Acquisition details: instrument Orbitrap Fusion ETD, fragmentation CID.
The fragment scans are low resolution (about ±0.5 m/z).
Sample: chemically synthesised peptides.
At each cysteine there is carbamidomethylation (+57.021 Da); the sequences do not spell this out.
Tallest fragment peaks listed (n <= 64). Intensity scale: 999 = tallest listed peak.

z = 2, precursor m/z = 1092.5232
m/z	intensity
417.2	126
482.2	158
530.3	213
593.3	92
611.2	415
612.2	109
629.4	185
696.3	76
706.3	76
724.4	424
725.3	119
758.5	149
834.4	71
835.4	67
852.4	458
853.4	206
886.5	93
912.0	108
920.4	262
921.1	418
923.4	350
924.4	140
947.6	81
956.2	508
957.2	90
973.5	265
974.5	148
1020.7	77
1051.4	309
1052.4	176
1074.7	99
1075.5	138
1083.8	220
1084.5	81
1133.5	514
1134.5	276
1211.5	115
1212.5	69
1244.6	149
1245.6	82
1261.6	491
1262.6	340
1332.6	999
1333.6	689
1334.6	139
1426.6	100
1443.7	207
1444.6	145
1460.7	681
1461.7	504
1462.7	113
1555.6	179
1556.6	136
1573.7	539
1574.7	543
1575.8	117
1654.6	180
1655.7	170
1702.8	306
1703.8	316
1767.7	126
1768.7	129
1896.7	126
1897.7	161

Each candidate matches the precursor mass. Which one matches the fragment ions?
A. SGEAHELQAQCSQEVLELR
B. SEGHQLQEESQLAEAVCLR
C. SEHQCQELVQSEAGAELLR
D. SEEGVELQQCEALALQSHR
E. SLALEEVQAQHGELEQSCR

SGEAHELQAQCSQEVLELR, option A.

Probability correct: 99%
Annotated peaks: 417.2 = y3 | 530.3 = y4 | 629.4 = y5 | 758.5 = y6 | 886.5 = y7 | 973.5 = y8 | 1133.5 = y9 | 1261.6 = y10 | 1332.6 = y11 | 1460.7 = y12 | 1573.7 = y13 | 1702.8 = y14 | 920.4 = y15++ | 956.2 = y16++ | 1020.7 = y17++ | 482.2 = b5 | 611.2 = b6 | 724.4 = b7 | 852.4 = b8 | 923.4 = b9 | 1051.4 = b10 | 1211.5 = b11 | 1426.6 = b13 | 1555.6 = b14 | 1654.6 = b15 | 1767.7 = b16 | 1896.7 = b17 | 1244.6 = y10-NH3 | 1443.7 = y12-NH3 | 593.3 = b6-H2O | 706.3 = b7-H2O | 834.4 = b8-H2O | 696.3 = a7 | 1083.8 = p-H2O++ | 1084.5 = p-NH3++ | 612.2 = b6 iso1 | 725.3 = b7 iso1 | 853.4 = b8 iso1 | 924.4 = b9 iso1 | 974.5 = y8 iso1 | 1052.4 = b10 iso1 | 1134.5 = y9 iso1 | 1212.5 = b11 iso1 | 1245.6 = y10-NH3 iso1 | 1262.6 = y10 iso1 | 1333.6 = y11 iso1 | 1444.6 = y12-NH3 iso1 | 1461.7 = y12 iso1 | 1556.6 = b14 iso1 | 1574.7 = y13 iso1 | 1655.7 = b15 iso1 | 1703.8 = y14 iso1 | 1768.7 = b16 iso1 | 1897.7 = b17 iso1